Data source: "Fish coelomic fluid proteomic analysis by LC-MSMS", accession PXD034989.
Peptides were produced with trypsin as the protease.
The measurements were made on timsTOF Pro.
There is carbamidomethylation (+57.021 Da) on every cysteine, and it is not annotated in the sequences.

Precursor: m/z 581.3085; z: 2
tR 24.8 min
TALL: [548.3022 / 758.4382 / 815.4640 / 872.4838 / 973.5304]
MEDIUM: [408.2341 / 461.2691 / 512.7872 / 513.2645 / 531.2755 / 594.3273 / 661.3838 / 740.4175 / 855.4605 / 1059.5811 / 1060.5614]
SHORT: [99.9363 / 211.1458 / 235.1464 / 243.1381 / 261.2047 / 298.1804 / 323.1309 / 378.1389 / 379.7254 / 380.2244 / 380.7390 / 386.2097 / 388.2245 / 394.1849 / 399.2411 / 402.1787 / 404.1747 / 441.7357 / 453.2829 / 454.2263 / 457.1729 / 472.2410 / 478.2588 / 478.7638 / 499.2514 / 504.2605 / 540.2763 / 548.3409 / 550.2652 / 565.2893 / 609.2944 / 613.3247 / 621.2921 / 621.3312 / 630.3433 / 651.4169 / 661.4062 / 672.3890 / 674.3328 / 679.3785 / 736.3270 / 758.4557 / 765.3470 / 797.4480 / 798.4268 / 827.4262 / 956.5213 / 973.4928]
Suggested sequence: TSTGGPLSNSLK
Confidence: almost certain
Molecular formula: C48H84N14O19; Theoretical neutral mass: 1160.6037 Da; Mass error: -1.1 ppm; Bonds covered: 8 of 11; Precursor neutral mass: 1160.602 Da
Annotation: y4 = 461.2691, y5 = 548.3022, y6 = 661.3838, y7 = 758.4382, y7^2+ = 379.7254, y8 = 815.4640, y8^2+ = 408.2341, y9 = 872.4838, y10 = 973.5304, y11 = 1060.5614, b5 = 404.1747, y5-NH3 = 531.2755, y8-H2O = 797.4480, y8-NH3 = 798.4268, y9-NH3 = 855.4605, y10-H2O^2+ = 478.2588, internal PL = 211.1458, internal PLSNS = 499.2514